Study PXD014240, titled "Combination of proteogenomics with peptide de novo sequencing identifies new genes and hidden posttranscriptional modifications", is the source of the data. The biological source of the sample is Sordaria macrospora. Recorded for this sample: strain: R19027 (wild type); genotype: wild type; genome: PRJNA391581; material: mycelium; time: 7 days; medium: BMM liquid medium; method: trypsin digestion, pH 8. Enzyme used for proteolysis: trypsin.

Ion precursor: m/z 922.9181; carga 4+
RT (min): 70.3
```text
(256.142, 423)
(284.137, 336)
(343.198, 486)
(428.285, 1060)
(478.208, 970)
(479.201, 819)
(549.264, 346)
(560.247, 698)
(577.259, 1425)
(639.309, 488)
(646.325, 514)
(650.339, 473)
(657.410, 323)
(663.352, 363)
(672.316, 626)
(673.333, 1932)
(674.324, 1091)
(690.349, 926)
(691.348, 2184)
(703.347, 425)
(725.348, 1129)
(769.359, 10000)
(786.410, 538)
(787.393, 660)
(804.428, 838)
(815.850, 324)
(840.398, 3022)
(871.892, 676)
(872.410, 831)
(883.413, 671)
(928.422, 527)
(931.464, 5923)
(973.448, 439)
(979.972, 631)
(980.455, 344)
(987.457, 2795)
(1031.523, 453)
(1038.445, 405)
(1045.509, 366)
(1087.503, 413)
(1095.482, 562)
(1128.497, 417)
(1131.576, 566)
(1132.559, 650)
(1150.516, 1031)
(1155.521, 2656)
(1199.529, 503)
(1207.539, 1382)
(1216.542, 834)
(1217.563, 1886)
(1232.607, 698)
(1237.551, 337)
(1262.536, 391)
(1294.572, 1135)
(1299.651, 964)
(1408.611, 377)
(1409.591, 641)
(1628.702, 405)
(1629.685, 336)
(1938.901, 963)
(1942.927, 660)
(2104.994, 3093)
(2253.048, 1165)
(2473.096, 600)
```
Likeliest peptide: C[Carbamidomethyl]KHWITFNEPWC[Carbamidomethyl]SSILGYN[Deamidated]SGYFAPGHTSDR (likely); else C[Carbamidomethyl]KHWITFNEPWC[Carbamidomethyl]SSILGYNSGYFAPGHTSDR with an M+1 precursor (unlikely)
Protein match: beta-glucosidase (SMACR_02293, A0A8S8ZHS7)
Assigned peaks for the leading candidate:
```text
(256.142, 423) unassigned
(284.137, 336) unassigned
(343.198, 486) unassigned
(428.285, 1060) unassigned
(478.208, 970) unassigned
(479.201, 819) unassigned
(549.264, 346) unassigned
(560.247, 698) unassigned
(577.259, 1425) unassigned
(639.309, 488) unassigned
(646.325, 514) unassigned
(650.339, 473) unassigned
(657.410, 323) unassigned
(663.352, 363) unassigned
(672.316, 626) y6
(673.333, 1932) unassigned
(674.324, 1091) unassigned
(690.349, 926) unassigned
(691.348, 2184) unassigned
(703.347, 425) unassigned
(725.348, 1129) b5
(769.359, 10000) y7
(786.410, 538) unassigned
(787.393, 660) unassigned
(804.428, 838) unassigned
(815.850, 324) unassigned
(840.398, 3022) y8
(871.892, 676) y16++
(872.410, 831) unassigned
(883.413, 671) unassigned
(928.422, 527) y17++
(931.464, 5923) unassigned
(973.448, 439) b7
(979.972, 631) unassigned
(980.455, 344) unassigned
(987.457, 2795) y9
(1031.523, 453) unassigned
(1038.445, 405) unassigned
(1045.509, 366) unassigned
(1087.503, 413) b8
(1095.482, 562) y20++
(1128.497, 417) unassigned
(1131.576, 566) unassigned
(1132.559, 650) unassigned
(1150.516, 1031) y10
(1155.521, 2656) unassigned
(1199.529, 503) b9-NH3
(1207.539, 1382) y11
(1216.542, 834) b9
(1217.563, 1886) unassigned
(1232.607, 698) unassigned
(1237.551, 337) unassigned
(1262.536, 391) unassigned
(1294.572, 1135) y12
(1299.651, 964) unassigned
(1408.611, 377) unassigned
(1409.591, 641) y13
(1628.702, 405) unassigned
(1629.685, 336) y15
(1938.901, 963) unassigned
(1942.927, 660) y18
(2104.994, 3093) unassigned
(2253.048, 1165) unassigned
(2473.096, 600) y22
```